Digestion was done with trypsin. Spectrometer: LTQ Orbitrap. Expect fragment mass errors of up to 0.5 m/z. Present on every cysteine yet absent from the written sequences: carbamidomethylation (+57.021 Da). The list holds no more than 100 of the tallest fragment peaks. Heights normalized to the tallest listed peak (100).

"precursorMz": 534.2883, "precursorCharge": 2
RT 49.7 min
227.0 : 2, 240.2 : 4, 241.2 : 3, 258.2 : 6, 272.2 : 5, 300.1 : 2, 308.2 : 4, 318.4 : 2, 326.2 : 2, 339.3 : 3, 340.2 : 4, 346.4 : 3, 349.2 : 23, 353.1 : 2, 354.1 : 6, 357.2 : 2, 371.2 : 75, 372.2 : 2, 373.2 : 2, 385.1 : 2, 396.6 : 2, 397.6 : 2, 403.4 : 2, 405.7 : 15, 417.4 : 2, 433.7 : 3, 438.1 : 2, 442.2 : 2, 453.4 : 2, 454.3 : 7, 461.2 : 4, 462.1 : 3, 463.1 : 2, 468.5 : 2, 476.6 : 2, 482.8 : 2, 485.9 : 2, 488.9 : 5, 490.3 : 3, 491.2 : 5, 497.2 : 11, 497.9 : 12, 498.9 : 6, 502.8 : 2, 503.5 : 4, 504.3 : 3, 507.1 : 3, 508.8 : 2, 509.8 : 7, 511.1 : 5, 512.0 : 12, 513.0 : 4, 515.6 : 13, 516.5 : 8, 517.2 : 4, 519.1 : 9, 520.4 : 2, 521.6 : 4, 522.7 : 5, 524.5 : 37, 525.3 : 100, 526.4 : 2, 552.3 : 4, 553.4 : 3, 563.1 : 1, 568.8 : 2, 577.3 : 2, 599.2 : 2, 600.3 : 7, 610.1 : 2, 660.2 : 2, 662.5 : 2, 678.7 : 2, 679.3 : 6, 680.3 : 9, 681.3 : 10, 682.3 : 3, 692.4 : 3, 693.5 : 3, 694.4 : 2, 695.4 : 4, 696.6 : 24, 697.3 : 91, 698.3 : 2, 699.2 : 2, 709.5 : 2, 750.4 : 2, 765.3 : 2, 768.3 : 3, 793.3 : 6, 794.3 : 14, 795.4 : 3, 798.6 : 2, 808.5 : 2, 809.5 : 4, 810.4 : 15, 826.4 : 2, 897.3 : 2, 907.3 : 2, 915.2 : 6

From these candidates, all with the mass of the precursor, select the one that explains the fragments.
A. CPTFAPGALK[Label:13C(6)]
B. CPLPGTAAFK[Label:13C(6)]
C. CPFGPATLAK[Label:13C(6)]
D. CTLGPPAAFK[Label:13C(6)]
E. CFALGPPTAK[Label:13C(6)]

B fits best. b and y ions with a match: 9 for A, 16 for B, 8 for C, 11 for D and 5 for E.

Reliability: almost certain, 99%
Fragment ions:
b(2)-18	240.2
y(2)	300.1
y(7)^2+	349.2
y(3)	371.2
y(3) isotope	372.2
y(8)^2+	405.7
a(5)	497.2
y(6)	600.3
y(7) or b(7)	697.3
b(8)-18	750.4
b(8)	768.3
y(8)	810.4